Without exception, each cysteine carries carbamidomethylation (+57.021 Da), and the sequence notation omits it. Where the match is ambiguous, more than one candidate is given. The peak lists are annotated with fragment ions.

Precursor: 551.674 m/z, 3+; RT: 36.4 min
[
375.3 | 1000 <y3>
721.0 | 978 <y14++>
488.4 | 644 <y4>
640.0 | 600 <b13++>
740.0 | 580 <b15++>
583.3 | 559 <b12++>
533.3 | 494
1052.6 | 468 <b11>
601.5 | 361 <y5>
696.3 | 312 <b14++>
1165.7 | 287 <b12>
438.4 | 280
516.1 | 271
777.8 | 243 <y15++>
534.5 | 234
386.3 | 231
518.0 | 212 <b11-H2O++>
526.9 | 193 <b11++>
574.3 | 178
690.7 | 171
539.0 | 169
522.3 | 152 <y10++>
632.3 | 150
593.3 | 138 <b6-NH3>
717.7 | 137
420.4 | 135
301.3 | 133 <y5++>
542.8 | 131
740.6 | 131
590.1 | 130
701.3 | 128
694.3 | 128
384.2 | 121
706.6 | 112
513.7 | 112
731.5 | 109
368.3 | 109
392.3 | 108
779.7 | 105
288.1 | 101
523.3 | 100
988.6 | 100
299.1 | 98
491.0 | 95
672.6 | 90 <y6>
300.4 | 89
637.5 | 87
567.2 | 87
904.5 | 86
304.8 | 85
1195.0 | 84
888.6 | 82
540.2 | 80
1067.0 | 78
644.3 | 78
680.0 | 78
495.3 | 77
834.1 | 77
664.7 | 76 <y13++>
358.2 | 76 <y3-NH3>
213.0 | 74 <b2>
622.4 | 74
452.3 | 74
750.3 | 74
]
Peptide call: VILNGLGKDAALIISR [99%]
Modified residues: none | Elemental formula: C74H133N21O21 | Calculated monoisotopic mass: 1651.9985 Da | Share of listed intensity explained: 56% | Neutral mass: 1652.000 Da | Order taken from the database: N4-L6, G7-A10

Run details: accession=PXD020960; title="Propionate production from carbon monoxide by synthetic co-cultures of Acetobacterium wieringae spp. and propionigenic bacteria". Species in the dataset: Acetobacterium wieringae and Anaerotignum neopropionicum DSM 3847. Recorded for this sample: strain: Acetobacterium wieringae strain JM + Anaerotignum neopropionicum DSM 3847; material: cell pellet; treatment: carbon monoxide with 20 mM acetate; medium: basal medium with 1 mM formate, 0.1 g/L yeast extract, 20 mM acetate, CO/N2/CO2 (50:30:20) headspace; time: day 4; extract: SDS lysate, in-gel trypsin digest; fraction: gel slice 2. The proteins had been digested by trypsin. Fragmentation by CID; spectra measured on LTQ Orbitrap. The fragment scans are low resolution (about ±0.5 m/z).